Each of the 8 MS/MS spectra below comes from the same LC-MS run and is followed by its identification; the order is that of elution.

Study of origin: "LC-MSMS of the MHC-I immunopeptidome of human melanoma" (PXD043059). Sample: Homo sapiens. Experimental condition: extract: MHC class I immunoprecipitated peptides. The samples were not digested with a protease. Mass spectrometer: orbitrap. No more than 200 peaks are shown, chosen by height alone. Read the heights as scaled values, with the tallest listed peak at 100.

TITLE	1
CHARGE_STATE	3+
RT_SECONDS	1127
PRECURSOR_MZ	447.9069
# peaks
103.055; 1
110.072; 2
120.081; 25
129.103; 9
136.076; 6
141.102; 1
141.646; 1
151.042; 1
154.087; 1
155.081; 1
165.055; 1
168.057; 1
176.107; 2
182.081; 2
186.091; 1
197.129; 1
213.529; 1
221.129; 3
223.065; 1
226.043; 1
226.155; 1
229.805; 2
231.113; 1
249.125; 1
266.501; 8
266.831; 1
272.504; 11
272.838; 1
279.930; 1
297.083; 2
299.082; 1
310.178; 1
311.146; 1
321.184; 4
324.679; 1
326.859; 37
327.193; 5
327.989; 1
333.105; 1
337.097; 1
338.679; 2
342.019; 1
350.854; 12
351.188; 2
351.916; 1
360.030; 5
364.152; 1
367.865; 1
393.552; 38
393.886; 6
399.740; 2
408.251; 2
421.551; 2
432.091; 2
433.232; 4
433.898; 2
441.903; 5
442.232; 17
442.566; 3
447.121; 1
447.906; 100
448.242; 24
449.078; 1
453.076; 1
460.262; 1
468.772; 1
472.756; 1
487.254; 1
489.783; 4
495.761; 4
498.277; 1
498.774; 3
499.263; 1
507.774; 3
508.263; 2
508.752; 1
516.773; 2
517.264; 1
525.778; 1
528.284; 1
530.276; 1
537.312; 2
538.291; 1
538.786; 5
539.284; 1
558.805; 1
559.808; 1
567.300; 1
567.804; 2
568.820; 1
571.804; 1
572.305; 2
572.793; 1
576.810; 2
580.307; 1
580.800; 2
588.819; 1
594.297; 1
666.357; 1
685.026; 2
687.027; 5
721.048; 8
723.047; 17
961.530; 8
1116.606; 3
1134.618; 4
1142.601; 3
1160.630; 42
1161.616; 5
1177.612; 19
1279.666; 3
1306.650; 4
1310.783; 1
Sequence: FTDRREARKY [high]
Modified residues: none
Calculated monoisotopic mass: 1340.6949 Da
Bond coverage: 6 of 9
Observed mass: 1340.699 Da
Order not shown by the fragments: F1-T2, A7-R8
Fragment assignments: {"182.081": "y1", "310.178": "y2", "537.312": "y4", "666.357": "y5", "489.783": "y7++", "326.859": "y7+++", "249.125": "b2", "364.152": "b3", "338.679": "b5++", "516.773": "b8++", "1160.630": "b9", "324.679": "y5-H2O++", "961.530": "y7-NH3", "538.291": "y8-H2O++", "538.786": "y8-NH3++", "1177.612": "y9-NH3", "588.819": "y9-H2O++", "231.113": "b2-H2O", "507.774": "b8-H2O++", "508.263": "b8-NH3++", "1142.601": "b9-H2O", "571.804": "b9-H2O++", "572.305": "b9-NH3++", "221.129": "a2", "441.903": "precursor-H2O+++", "442.232": "precursor-NH3+++", "447.906": "precursor+++", "120.081": "imm F", "136.076": "imm Y", "327.193": "y7+++ M+1", "442.566": "precursor-NH3+++ M+1", "448.242": "precursor+++ M+1", "539.284": "y8-NH3++ M+1"}

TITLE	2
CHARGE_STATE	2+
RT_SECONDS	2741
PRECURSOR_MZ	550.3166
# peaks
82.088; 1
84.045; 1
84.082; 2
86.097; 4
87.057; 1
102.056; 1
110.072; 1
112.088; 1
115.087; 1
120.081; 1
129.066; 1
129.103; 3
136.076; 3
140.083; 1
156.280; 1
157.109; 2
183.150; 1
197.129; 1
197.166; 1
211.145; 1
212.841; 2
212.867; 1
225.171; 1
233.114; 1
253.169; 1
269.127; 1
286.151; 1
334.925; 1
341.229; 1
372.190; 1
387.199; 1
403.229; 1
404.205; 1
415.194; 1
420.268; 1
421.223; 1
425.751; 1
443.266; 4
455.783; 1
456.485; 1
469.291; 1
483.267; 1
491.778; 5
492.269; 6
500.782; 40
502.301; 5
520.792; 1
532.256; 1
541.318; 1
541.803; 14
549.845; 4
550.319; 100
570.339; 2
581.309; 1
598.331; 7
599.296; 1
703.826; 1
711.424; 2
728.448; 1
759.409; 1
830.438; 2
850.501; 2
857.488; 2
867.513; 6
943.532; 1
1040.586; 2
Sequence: RLAQELRDV [high]
Modified residues: none
Calculated monoisotopic mass: 1098.6146 Da
Bond coverage: 8 of 8
Observed mass: 1098.619 Da
Order not shown by the fragments: none
Fragment assignments: {"233.114": "y2", "502.301": "y4", "759.409": "y6", "830.438": "y7", "943.532": "y8", "341.229": "b3", "469.291": "b4", "598.331": "b5", "711.424": "b6", "867.513": "b7", "491.778": "b8++", "372.190": "y3-NH3", "253.169": "b2-NH3", "581.309": "b5-NH3", "850.501": "b7-NH3", "425.751": "b7-NH3++", "483.267": "b8-NH3++", "570.339": "a5", "541.318": "precursor-H2O++", "541.803": "precursor-NH3++", "550.319": "precursor++", "84.045": "imm E-H2O", "86.097": "imm L/I", "102.056": "imm E", "112.088": "imm R-NH3"}

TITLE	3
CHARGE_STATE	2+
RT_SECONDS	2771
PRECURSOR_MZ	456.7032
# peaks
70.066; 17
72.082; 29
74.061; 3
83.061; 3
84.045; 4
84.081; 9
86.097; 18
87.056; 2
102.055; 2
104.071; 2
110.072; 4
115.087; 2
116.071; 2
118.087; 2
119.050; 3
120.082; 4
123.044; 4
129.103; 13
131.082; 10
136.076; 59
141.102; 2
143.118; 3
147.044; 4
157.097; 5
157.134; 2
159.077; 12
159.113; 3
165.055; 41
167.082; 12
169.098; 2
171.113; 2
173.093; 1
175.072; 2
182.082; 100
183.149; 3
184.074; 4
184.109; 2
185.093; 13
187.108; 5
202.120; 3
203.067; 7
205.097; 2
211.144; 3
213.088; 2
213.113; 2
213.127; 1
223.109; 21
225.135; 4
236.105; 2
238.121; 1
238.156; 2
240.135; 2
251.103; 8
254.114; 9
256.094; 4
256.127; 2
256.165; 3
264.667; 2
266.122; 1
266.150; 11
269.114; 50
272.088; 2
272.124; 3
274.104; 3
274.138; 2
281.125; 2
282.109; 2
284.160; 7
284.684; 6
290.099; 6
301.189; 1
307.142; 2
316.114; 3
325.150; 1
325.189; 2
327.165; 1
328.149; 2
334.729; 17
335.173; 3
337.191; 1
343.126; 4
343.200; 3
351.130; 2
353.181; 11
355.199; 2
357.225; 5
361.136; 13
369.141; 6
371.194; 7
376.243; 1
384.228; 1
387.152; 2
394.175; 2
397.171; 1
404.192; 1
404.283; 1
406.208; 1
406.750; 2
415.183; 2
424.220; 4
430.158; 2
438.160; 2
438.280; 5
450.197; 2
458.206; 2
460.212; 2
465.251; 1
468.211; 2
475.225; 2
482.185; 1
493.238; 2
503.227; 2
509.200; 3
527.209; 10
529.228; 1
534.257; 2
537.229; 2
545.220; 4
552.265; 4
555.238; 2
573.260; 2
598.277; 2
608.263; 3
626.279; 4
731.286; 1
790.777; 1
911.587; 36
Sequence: ASDSPSVSY [high]
Modified residues: none
Calculated monoisotopic mass: 911.3872 Da
Bond coverage: 6 of 8
Observed mass: 911.392 Da
Order not shown by the fragments: A1-S2, P5-S6
Fragment assignments: {"182.082": "y1", "269.114": "y2", "552.265": "y5", "159.077": "b2", "274.104": "b3", "361.136": "b4", "545.220": "b6", "251.103": "y2-H2O", "534.257": "y5-H2O", "256.094": "b3-H2O", "343.126": "b4-H2O", "527.209": "b6-H2O", "626.279": "b7-H2O", "131.082": "a2", "157.097": "internal SP-CO", "159.113": "internal SV-CO", "167.082": "internal SP-H2O", "169.098": "internal SV-H2O", "175.072": "internal SD-CO", "185.093": "internal SP", "187.108": "internal SV", "203.067": "internal SD", "254.114": "internal SPS-H2O", "266.150": "internal PSV-H2O", "272.088": "internal SDS-H2O", "272.124": "internal SPS", "284.160": "internal PSV", "290.099": "internal SDS", "371.194": "internal SPSV", "387.152": "internal SDSP", "70.066": "imm P", "72.082": "imm V", "136.076": "imm Y"}

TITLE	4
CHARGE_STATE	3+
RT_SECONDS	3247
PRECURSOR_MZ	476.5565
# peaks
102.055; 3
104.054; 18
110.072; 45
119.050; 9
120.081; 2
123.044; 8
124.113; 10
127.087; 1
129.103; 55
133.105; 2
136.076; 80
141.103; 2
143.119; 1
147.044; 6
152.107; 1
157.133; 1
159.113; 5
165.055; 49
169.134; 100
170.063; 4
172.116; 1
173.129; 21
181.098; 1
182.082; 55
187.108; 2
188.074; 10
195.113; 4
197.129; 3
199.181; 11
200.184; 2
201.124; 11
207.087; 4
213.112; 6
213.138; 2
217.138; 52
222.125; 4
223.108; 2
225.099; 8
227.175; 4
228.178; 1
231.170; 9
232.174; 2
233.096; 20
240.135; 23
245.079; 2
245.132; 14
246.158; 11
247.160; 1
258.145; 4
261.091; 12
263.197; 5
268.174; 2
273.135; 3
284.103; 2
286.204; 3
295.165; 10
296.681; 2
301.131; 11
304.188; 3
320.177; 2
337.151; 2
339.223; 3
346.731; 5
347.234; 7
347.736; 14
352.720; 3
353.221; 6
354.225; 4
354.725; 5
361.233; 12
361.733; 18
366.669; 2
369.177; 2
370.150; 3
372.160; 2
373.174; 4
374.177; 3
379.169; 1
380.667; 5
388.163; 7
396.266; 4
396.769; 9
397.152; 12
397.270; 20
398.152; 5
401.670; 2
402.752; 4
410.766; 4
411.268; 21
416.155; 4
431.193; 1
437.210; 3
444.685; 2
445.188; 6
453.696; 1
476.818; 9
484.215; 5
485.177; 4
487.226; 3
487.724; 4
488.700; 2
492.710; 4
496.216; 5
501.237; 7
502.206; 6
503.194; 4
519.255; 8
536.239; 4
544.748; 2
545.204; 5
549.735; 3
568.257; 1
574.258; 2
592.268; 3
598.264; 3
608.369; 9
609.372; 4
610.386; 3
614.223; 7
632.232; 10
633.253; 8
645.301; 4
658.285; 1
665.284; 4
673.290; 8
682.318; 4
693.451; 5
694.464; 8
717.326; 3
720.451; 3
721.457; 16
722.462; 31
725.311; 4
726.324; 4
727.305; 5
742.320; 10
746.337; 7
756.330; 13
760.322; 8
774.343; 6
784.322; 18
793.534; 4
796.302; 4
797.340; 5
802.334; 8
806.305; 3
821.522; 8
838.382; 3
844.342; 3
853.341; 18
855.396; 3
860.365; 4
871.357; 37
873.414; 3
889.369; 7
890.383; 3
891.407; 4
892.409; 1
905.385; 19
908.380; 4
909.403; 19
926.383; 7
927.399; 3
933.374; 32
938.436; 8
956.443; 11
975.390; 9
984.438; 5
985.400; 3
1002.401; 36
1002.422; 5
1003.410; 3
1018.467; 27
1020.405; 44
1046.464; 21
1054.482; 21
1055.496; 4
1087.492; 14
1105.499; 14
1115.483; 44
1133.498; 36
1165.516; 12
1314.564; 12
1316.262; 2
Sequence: LMEKEDYHSLY [high]
Modified residues: none
Calculated monoisotopic mass: 1426.6439 Da
Bond coverage: 10 of 10
Observed mass: 1426.648 Da
Order not shown by the fragments: none
Fragment assignments: {"182.082": "y1", "295.165": "y2", "519.255": "y4", "682.318": "y5", "797.340": "y6", "926.383": "y7", "1054.482": "y8", "592.268": "y9++", "1314.564": "y10", "245.132": "b2", "746.337": "b6", "909.403": "b7", "1046.464": "b8", "1133.498": "b9", "501.237": "y4-H2O", "908.380": "y7-H2O", "1165.516": "y9-H2O", "1115.483": "b9-H2O", "217.138": "a2", "1018.467": "a8", "1105.499": "a9", "370.150": "internal YHS-H2O", "373.174": "internal KED", "388.163": "internal YHS", "416.155": "internal DYH", "536.239": "internal KEDY", "102.055": "imm E", "104.054": "imm M", "110.072": "imm H", "136.076": "imm Y"}

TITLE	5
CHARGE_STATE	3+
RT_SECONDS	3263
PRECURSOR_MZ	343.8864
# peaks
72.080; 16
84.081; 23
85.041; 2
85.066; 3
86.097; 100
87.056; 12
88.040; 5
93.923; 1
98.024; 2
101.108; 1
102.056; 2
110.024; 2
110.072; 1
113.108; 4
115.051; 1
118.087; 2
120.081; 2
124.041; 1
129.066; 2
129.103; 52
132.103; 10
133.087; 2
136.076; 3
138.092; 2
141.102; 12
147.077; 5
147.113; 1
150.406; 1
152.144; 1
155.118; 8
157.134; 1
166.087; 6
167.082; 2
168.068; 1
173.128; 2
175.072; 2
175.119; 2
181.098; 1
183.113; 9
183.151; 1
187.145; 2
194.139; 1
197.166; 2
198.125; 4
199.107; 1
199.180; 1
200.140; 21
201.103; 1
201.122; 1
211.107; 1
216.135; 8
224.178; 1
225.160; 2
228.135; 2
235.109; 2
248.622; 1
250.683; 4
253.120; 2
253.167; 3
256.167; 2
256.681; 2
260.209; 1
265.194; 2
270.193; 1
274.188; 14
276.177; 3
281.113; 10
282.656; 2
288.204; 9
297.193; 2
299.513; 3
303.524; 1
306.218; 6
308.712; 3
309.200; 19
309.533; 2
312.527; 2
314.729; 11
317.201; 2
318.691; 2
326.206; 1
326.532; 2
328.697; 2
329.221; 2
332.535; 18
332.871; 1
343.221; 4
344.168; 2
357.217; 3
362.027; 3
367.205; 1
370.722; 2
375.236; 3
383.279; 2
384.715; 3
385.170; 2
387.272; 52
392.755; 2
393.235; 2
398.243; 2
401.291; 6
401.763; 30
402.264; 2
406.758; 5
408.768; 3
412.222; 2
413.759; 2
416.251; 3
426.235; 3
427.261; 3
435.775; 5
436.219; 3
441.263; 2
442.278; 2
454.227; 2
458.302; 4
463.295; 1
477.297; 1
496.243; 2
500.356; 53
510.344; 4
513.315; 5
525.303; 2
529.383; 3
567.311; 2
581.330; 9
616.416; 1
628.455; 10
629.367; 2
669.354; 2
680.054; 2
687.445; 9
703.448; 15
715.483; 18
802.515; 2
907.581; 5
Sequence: NLSSKIIRV [high]
Modified residues: none
Calculated monoisotopic mass: 1028.6342 Da
Bond coverage: 8 of 8
Observed mass: 1028.637 Da
Order not shown by the fragments: none
Fragment assignments: {"118.087": "y1", "274.188": "y2", "387.272": "y3", "194.139": "y3++", "500.356": "y4", "250.683": "y4++", "628.455": "y5", "314.729": "y5++", "715.483": "y6", "802.515": "y7", "401.763": "y7++", "458.302": "y8++", "228.135": "b2", "306.218": "y5-NH3++", "392.755": "y7-H2O++", "211.107": "b2-NH3", "385.170": "b4-NH3", "87.056": "a1", "200.140": "a2", "147.077": "internal SS-CO", "173.128": "internal LS-CO", "175.072": "internal SS", "183.113": "internal LS-H2O", "198.125": "internal SK-H2O", "201.122": "internal LS", "216.135": "internal SK", "270.193": "internal IR", "329.221": "internal SKI", "383.279": "internal IIR", "416.251": "internal LSSK", "72.080": "imm V", "84.081": "imm K-NH3", "86.097": "imm L/I", "101.108": "imm K", "402.264": "y7++ M+1"}

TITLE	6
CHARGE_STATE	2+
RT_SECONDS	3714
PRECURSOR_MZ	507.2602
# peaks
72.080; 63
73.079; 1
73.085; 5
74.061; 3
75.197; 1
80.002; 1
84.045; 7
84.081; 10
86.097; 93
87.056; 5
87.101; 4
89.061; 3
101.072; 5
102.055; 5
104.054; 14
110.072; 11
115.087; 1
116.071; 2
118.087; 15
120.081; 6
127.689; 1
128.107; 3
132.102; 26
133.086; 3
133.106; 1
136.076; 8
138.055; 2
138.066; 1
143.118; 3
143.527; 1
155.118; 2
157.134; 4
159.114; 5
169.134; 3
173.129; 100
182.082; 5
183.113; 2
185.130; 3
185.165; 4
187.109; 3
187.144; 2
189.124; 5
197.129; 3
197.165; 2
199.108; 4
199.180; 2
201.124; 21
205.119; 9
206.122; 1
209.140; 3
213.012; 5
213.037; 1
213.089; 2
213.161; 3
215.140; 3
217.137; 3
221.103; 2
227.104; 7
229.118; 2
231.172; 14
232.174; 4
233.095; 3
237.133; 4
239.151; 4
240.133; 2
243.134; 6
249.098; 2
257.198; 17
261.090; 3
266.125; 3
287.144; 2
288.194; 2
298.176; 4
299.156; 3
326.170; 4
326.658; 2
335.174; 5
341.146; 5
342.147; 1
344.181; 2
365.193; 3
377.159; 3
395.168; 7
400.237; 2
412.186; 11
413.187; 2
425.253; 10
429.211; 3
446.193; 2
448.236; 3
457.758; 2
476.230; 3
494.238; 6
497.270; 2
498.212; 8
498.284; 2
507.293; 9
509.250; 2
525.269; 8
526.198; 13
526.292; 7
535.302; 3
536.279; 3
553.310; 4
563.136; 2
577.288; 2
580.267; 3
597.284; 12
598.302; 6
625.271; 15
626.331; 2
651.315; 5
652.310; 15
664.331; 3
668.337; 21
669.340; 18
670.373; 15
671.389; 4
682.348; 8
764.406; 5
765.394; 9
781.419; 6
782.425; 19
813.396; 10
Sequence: SLMEQHVGI [high]
Modified residues: none
Calculated monoisotopic mass: 1012.5012 Da
Bond coverage: 7 of 8
Observed mass: 1012.506 Da
Order not shown by the fragments: S1-L2
Fragment assignments: {"132.102": "y1", "189.124": "y2", "288.194": "y3", "425.253": "y4", "553.310": "y5", "682.348": "y6", "813.396": "y7", "201.124": "b2", "536.279": "y5-NH3", "183.113": "b2-H2O", "173.129": "a2", "209.140": "internal HV-CO", "233.095": "internal ME-CO", "237.133": "internal HV", "261.090": "internal ME", "266.125": "internal QH", "365.193": "internal QHV", "377.159": "internal EQH-H2O", "395.168": "internal EQH", "494.238": "internal EQHV", "72.080": "imm V", "84.045": "imm E-H2O", "86.097": "imm L/I", "101.072": "imm Q", "102.055": "imm E", "104.054": "imm M", "110.072": "imm H", "87.101": "imm L/I M+1", "133.106": "y1 M+1"}

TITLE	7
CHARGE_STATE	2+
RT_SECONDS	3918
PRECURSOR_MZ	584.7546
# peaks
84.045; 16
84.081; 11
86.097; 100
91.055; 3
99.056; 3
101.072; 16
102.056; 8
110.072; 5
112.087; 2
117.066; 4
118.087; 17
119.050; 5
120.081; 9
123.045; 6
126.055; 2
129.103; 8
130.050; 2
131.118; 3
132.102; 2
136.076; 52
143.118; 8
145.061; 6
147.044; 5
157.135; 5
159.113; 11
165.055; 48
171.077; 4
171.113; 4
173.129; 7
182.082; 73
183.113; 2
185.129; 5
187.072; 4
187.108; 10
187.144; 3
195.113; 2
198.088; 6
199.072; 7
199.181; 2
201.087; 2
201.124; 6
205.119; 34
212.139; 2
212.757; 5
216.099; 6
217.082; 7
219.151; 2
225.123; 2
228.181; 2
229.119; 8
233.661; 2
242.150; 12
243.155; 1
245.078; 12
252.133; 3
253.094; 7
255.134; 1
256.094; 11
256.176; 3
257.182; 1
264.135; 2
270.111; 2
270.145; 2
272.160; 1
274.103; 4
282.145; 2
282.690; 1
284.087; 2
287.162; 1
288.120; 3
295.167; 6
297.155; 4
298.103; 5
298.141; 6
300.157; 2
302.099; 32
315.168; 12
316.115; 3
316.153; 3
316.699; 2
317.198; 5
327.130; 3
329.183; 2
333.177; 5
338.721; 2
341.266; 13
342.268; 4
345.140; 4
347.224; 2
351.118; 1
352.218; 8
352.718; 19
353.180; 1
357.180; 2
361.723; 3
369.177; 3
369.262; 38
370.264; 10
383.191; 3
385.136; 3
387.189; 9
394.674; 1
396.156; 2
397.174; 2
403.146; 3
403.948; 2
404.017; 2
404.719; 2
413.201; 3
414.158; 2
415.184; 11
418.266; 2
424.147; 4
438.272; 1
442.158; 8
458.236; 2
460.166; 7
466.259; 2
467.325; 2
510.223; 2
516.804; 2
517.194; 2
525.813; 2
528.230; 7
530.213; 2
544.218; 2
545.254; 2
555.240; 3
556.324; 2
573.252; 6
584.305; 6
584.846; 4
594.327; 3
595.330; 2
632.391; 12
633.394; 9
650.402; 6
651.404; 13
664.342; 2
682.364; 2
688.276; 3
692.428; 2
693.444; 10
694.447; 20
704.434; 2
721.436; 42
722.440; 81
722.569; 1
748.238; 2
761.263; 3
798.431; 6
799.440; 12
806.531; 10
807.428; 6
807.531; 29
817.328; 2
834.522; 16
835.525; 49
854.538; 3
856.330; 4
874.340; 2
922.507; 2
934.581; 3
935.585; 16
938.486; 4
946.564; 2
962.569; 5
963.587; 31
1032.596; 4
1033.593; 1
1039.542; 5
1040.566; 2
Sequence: GSEADIDEGLY [high]
Modified residues: none
Calculated monoisotopic mass: 1167.4932 Da
Bond coverage: 9 of 10
Observed mass: 1167.495 Da
Order not shown by the fragments: G1-S2
Fragment assignments: {"182.082": "y1", "295.167": "y2", "145.061": "b2", "274.103": "b3", "345.140": "b4", "460.166": "b5", "573.252": "b6", "688.276": "b7", "817.328": "b8", "874.340": "b9", "256.094": "b3-H2O", "327.130": "b4-H2O", "442.158": "b5-H2O", "555.240": "b6-H2O", "856.330": "b9-H2O", "117.066": "a2", "545.254": "a6", "270.111": "internal SEA-H2O", "284.087": "internal DEG-H2O", "288.120": "internal SEA", "298.103": "internal EAD-H2O", "300.157": "internal ADI", "302.099": "internal DEG", "316.115": "internal EAD", "403.146": "internal SEAD", "415.184": "internal ADID", "84.045": "imm E-H2O", "86.097": "imm L/I", "102.056": "imm E", "136.076": "imm Y"}

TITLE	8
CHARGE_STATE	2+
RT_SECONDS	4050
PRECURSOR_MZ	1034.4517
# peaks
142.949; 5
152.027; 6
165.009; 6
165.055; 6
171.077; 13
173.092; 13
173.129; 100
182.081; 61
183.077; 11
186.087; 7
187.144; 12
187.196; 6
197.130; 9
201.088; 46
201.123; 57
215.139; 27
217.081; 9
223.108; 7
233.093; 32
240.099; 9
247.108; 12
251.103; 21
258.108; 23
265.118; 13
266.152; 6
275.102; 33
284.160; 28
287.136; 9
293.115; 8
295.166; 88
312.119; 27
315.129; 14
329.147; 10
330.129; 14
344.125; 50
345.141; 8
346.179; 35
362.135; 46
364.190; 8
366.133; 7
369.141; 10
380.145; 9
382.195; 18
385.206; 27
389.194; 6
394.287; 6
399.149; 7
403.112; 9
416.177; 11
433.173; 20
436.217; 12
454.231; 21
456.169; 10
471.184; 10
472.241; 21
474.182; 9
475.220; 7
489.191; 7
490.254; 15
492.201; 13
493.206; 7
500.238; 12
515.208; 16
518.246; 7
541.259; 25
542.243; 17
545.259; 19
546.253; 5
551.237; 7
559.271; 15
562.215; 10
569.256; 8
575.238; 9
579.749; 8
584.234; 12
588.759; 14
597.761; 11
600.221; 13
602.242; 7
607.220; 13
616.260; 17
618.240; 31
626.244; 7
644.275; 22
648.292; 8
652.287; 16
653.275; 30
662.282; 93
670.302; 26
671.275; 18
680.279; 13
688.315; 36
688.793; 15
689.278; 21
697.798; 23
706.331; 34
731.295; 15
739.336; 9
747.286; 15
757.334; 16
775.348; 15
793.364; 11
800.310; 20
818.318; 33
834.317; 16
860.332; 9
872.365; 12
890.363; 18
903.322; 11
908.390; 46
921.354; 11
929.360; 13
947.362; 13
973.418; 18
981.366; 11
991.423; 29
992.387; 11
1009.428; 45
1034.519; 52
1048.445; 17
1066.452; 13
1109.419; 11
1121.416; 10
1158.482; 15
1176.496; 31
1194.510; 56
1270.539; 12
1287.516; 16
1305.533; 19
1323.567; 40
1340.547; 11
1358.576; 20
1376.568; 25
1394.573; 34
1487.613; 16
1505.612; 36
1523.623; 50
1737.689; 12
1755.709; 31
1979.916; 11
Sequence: LTSTSSESDTGQEAEYSLY [high]
Modified residues: none
Calculated monoisotopic mass: 2066.8804 Da
Bond coverage: 14 of 18
Observed mass: 2066.889 Da
Order not shown by the fragments: L1-T2, S3-S5, S6-E7
Fragment assignments: {"182.081": "y1", "295.166": "y2", "382.195": "y3", "545.259": "y4", "215.139": "b2", "490.254": "b5", "706.331": "b7", "793.364": "b8", "908.390": "b9", "1009.428": "b10", "1066.452": "b11", "1194.510": "b12", "1323.567": "b13", "1394.573": "b14", "1523.623": "b15", "364.190": "y3-H2O", "197.130": "b2-H2O", "284.160": "b3-H2O", "385.206": "b4-H2O", "472.241": "b5-H2O", "559.271": "b6-H2O", "688.315": "b7-H2O", "775.348": "b8-H2O", "890.363": "b9-H2O", "991.423": "b10-H2O", "1048.445": "b11-H2O", "1176.496": "b12-H2O", "1305.533": "b13-H2O", "1376.568": "b14-H2O", "1505.612": "b15-H2O", "1755.709": "b17-H2O", "187.144": "a2", "287.136": "internal TGQ", "312.119": "internal EAE-H2O", "315.129": "internal GQE", "329.147": "internal QEA", "330.129": "internal EAE", "362.135": "internal EYS-H2O", "380.145": "internal EYS", "416.177": "internal TGQE"}